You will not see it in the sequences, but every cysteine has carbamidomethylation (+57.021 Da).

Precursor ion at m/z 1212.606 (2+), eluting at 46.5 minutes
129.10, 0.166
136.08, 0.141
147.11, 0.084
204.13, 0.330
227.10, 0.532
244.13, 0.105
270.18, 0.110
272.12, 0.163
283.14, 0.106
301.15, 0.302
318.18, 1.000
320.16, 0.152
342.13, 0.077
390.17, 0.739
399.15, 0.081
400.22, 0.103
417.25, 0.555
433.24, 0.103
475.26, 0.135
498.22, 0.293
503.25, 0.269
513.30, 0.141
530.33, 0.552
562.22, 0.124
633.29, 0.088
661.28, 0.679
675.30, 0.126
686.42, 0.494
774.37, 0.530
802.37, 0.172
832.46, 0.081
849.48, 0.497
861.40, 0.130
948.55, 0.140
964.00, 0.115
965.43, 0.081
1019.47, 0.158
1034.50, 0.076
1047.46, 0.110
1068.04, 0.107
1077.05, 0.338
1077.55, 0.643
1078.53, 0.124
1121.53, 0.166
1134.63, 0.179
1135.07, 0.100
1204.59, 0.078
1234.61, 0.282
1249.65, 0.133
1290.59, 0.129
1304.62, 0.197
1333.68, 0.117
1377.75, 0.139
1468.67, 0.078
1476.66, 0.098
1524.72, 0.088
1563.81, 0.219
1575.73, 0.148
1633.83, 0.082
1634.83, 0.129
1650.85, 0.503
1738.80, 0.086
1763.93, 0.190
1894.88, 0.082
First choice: VGDPEYISGEKDWVYGVLVNGK (99%)
Modifications: none
Theoretical neutral mass: 2423.2009 Da
Explained intensity: 86%
Bond coverage: 16 of 21
Annotation:
129.10: a2
136.08: Imm-Y
147.11: y1
204.13: y2
227.10: internal-PE
244.13: a3
270.18: internal-GVL
272.12: b3
301.15: y3-NH3
318.18: y3
320.16: internal-VYG
342.13: internal-DPE
390.17: internal-PEY
399.15: internal-GDPE
400.22: y4-NH3
417.25: y4
433.24: internal-YGVL
498.22: b5
503.25: internal-PEYI
513.30: y5-NH3
530.33: y5
633.29: a6
661.28: b6
686.42: y7
774.37: b7
832.46: y8-NH3
849.48: y8
861.40: b8
948.55: y9
964.00: y17++
1019.47: a10
1047.46: b10
1068.04: y19-H2O++
1077.05: y19++
1077.55: y19++ M+1
1134.63: y10
1249.65: y11
1290.59: b12
1377.75: y12
1476.66: b13
1563.81: y14
1575.73: b14
1633.83: y15-NH3
1634.83: y15-NH3 M+1
1650.85: y15
1738.80: b15
1763.93: y16
1894.88: b17

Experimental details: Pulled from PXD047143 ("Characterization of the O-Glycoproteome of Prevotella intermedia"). Source organism: Prevotella intermedia ATCC 25611 = DSM 20706. Sample conditions: strain: ATCC 25611. Proteolysis: trypsin. What were the spectra measured on? Orbitrap Fusion Lumos.